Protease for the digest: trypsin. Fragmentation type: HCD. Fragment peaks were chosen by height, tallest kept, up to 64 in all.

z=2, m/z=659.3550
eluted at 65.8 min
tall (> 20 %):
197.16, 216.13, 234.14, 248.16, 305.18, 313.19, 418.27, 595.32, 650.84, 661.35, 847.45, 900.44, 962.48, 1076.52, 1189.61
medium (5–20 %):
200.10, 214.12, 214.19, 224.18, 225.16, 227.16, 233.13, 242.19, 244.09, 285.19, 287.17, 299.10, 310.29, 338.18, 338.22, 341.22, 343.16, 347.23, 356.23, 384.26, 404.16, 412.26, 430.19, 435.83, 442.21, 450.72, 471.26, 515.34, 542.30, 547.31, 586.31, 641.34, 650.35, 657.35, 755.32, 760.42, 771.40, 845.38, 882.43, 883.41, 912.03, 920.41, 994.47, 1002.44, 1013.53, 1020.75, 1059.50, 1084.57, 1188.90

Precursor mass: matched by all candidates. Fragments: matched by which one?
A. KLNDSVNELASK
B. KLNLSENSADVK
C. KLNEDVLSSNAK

(A)

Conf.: firm
Annotated peaks: 234.14 is y2, 305.18 is y3, 418.27 is y4, 547.31 is y5, 661.35 is y6, 760.42 is y7, 847.45 is y8, 962.48 is y9, 1076.52 is y10, 1189.61 is y11, 242.19 is b2, 356.23 is b3, 471.26 is b4, 657.35 is b6, 771.40 is b7, 900.44 is b8, 450.72 is b8^2, 1013.53 is b9, 1084.57 is b10, 586.31 is b11^2, 216.13 is y2-H2O, 287.17 is y3-H2O, 1059.50 is y10-NH3, 224.18 is b2-H2O, 225.16 is b2-NH3, 338.22 is b3-H2O, 882.43 is b8-H2O, 883.41 is b8-NH3, 442.21 is b8-NH3^2, 214.19 is a2, 650.35 is p-H2O^2, 650.84 is p-NH3^2, 214.12 is int(VN), 244.09 is int(NE), 343.16 is int(LND), 430.19 is int(LNDS)